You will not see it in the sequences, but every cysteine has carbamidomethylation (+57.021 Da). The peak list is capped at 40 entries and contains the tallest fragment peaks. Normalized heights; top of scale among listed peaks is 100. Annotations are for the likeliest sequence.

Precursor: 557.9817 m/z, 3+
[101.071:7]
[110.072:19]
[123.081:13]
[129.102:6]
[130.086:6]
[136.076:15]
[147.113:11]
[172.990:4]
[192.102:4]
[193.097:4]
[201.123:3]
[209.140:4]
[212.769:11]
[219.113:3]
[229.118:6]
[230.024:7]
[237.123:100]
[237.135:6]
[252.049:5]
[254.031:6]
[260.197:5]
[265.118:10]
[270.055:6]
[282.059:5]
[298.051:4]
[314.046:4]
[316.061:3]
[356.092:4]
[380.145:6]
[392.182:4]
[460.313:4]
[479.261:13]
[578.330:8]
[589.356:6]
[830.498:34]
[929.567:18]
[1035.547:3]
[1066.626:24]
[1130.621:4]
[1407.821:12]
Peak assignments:
y1 +K	147.11
y2 +I	260.20
y4 +SL	460.31
y5 +E	589.36
y8 +GAI	830.50
y9 +V	929.57
y10 +H	1066.63
y13 +DLI	1407.82
b2 +TY	265.12
b3 +D	380.15
y1-H2O	129.10
y1-NH3	130.09
a2	237.12
int SL	201.12
int HV-CO	209.14
int DL	229.12
int HV	237.14
int YDL	392.18
int DLIH	479.26
immonium H	110.07
immonium Y	136.08
Rank 1: TYDLIHVGAIESLIK [confident]
Modifications: none
Molecular formula: C77H126N18O23
Intensity explained: 75%
Measured neutral mass: 1670.923 Da
Residues the ladder does not order: T1-Y2, G8-I10, S12-L13

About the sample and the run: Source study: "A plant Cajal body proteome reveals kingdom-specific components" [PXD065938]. This one is from Nicotiana benthamiana. Proteolytic enzyme: trypsin. The peak lists were processed by MaxQuant, which moves fragments of known charge to their 1+ m/z.